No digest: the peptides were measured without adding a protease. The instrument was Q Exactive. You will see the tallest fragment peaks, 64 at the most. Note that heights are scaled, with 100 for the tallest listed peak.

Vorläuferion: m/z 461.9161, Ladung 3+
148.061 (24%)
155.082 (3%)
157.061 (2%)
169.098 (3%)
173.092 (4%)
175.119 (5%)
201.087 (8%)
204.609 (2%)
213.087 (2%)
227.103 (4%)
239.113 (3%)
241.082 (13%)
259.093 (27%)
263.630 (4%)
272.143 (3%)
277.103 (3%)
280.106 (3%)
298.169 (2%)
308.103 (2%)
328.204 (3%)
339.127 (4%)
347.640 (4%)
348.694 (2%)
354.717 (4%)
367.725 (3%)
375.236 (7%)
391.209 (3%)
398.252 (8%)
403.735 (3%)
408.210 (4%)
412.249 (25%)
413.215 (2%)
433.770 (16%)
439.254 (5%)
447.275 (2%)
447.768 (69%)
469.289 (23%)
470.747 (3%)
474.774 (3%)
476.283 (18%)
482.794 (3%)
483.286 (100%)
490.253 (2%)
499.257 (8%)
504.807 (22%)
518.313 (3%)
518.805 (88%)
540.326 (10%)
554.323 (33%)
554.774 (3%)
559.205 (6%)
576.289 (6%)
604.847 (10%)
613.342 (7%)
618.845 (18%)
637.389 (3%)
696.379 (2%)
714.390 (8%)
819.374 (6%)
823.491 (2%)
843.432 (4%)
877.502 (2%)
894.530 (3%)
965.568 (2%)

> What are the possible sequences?
RRAVATPAAAAAEE
Estimated confidence: 0.99

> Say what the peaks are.
148.061  y1
277.103  y2
328.204  b6(2+)
823.491  b8
412.249  b8(2+)
894.530  b9
447.768  b9(2+)
965.568  b10
483.286  b10(2+)
518.805  b11(2+)
554.323  b12(2+)
618.845  b13(2+)
259.093  y2-H2O
637.389  b6-H2O
367.725  b7-H2O(2+)
403.735  b8-NH3(2+)
877.502  b9-NH3
439.254  b9-NH3(2+)
474.774  b10-NH3(2+)
155.082  int(AT-H2O)
169.098  int(PA)
173.092  int(AT)
201.087  int(AE)
398.252  int(RAVA)

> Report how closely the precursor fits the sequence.
The computed m/z is 461.9162; the error is therefore -0.1 ppm.

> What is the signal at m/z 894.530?
The ion at m/z 894.530 is b9, corresponding to the first 9 residues (RRAVATPAA), charge 1+.

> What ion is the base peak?
m/z 483.286 is assigned as b10(2+), that is, the first 10 residues (RRAVATPAAA), charge 2+.

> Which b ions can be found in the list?
b6, b8, b9, b10, b11, b12 and b13.